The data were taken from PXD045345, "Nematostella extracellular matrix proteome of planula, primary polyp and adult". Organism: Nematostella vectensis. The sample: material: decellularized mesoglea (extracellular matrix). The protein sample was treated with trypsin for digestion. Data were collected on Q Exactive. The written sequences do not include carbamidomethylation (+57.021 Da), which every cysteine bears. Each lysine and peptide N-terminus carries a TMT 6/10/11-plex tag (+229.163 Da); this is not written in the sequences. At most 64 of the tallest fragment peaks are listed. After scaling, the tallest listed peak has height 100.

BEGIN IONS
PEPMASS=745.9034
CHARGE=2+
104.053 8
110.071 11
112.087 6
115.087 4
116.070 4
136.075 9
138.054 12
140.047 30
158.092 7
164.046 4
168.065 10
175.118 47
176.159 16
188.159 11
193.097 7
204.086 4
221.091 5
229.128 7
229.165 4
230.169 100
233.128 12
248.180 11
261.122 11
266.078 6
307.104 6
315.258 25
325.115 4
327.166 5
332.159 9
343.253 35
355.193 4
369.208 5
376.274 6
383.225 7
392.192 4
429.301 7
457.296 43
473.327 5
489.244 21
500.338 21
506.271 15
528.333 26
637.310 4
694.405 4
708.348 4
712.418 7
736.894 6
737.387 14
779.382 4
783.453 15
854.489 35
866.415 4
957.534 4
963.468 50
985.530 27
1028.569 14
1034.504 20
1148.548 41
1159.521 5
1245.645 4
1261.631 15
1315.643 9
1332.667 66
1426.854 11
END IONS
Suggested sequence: LNAPSAAMPYAR
Chance of being right: 0.99
PTMs: only the fixed ones; Mass error: +0.6 ppm; Share of listed intensity explained: 69%; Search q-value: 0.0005
Explained peaks:
| m/z | ion |
|---|---|
| 104.053 | immonium M |
| 112.087 | immonium R-NH3 |
| 136.075 | immonium Y |
| 158.092 | y1-NH3 |
| 175.118 | y1 |
| 229.128 | y2-NH3 |
| 230.169 | tag ion |
| 233.128 | int PY-CO |
| 261.122 | int PY |
| 315.258 | a1 |
| 327.166 | int APSA |
| 332.159 | int PYA |
| 343.253 | b1 |
| 392.192 | y3-NH3 |
| 429.301 | a2 |
| 457.296 | b2 |
| 489.244 | y4-NH3 |
| 500.338 | a3 |
| 506.271 | y4 |
| 528.333 | b3 |
| 637.310 | y5 |
| 694.405 | b5-H2O |
| 708.348 | y6 |
| 712.418 | b5 |
| 736.894 | precursor-H2O 2+ |
| 737.387 | precursor-NH3 2+ |
| 779.382 | y7 |
| 783.453 | b6 |
| 854.489 | b7 |
| 866.415 | y8 |
| 957.534 | a8 |
| 963.468 | y9 |
| 985.530 | b8 |
| 1034.504 | y10 |
| 1148.548 | y11 |
| 1245.645 | b10 |